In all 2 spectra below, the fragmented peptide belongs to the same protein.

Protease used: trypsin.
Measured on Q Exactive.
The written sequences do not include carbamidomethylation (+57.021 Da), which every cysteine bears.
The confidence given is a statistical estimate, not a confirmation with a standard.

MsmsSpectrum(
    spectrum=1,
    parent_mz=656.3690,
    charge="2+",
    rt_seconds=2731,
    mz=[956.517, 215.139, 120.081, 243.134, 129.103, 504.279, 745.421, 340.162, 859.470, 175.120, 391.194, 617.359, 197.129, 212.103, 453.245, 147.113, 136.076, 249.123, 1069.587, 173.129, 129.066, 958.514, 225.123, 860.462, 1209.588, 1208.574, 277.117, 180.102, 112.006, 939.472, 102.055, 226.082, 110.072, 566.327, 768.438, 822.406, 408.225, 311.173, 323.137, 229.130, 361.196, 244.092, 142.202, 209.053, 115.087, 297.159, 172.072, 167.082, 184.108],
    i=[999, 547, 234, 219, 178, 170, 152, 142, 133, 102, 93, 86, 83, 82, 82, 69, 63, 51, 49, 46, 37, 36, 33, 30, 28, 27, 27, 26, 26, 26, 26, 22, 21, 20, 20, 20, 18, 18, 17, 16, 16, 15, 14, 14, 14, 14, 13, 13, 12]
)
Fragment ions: y1 +R = 175.120 | y3 +SE = 391.194 | y4 +I = 504.279 | y5 +I = 617.359 | y6 +Q = 745.421 | y7 +N = 859.470 | y8 +P = 956.517 | y9 +L = 1069.587 | b2 +EI = 243.134 | b2-H2O = 225.123 | a1 = 102.055 | a2 = 215.139 | int PN-CO = 184.108 | int PN = 212.103 | int PNQ = 340.162 | int LPNQ = 453.245 | int PNQII = 566.327
Peptide candidates:
* EILPNQIISER (confidence 0.99)

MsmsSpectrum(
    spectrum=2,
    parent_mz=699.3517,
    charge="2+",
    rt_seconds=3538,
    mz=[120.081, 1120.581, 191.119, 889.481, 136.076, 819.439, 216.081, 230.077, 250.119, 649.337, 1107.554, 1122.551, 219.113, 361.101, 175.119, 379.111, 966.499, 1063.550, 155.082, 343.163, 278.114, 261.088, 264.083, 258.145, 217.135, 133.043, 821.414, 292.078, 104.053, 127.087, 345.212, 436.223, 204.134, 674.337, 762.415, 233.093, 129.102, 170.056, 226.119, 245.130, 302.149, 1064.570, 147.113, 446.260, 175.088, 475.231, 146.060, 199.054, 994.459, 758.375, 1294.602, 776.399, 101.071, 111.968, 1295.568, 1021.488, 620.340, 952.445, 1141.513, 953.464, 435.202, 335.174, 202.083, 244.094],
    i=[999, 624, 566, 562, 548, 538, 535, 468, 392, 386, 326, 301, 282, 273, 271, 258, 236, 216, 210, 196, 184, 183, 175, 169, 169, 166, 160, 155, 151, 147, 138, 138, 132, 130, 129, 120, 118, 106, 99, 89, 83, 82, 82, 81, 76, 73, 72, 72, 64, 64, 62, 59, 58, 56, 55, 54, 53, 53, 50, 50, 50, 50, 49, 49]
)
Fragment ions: y1 +R = 175.119 | y3 +ME = 435.202 | y5 +TL = 649.337 | y6 +I = 762.415 | y7 +G = 819.439 | y8 +F = 966.499 | y9 +P = 1063.550 | y10 +G = 1120.581 | b2 +NY = 278.114 | b2-NH3 = 261.088 | a2 = 250.119 | int GPF = 302.149 | immonium M = 104.053 | immonium F = 120.081 | immonium Y = 136.076
Peptide candidates:
* NYGPFGITLMER (confidence 0.99)

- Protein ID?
  M16 family peptidase (TPE_0403, S6A7Y6, Treponema pedis).

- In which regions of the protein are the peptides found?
  NYGPFGITLMER (395-406), EILPNQIISER (992-1002).

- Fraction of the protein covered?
  They cover 2% of the protein, 23 of its 1003 residues.